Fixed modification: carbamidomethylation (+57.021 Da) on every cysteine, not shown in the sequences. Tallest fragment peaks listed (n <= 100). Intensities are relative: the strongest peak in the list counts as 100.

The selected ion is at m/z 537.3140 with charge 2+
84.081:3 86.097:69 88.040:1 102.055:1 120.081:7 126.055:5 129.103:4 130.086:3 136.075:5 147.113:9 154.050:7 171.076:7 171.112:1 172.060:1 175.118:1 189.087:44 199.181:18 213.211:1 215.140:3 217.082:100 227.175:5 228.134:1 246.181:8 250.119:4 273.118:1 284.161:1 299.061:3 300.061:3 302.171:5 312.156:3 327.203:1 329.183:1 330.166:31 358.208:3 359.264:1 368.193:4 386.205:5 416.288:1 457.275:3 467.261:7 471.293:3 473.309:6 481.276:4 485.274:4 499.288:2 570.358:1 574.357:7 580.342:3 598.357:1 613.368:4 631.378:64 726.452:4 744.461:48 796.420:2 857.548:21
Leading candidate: SEIIGTGGLVK, 99%
PTMs: none | Molecular formula: C47H84N12O16 | Mass error: +0.6 ppm | Bond coverage: 9 of 10 | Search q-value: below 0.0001
Annotation: 147.113 is y1 | 246.181 is y2 | 359.264 is y3 | 416.288 is y4 | 473.309 is y5 | 574.357 is y6 | 631.378 is y7 | 744.461 is y8 | 857.548 is y9 | 217.082 is b2 | 330.166 is b3 | 129.103 is y1-18 | 130.086 is y1-17 | 613.368 is y7-18 | 726.452 is y8-18 | 312.156 is b3-18 | 189.087 is a2 | 302.171 is a3 | 171.112 is int. IG | 199.181 is int. II-28 | 227.175 is int. II | 228.134 is int. GGL | 273.118 is int. GTGG | 327.203 is int. GGLV | 329.183 is int. IGTG | 84.081 is immonium K-17 | 86.097 is immonium L/I | 102.055 is immonium E

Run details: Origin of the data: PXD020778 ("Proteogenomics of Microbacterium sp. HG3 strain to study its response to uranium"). The sample originates from Microbacterium sp. Experimental condition: strain: HG3. Enzyme: trypsin. For these measurements the instrument was Q Exactive HF.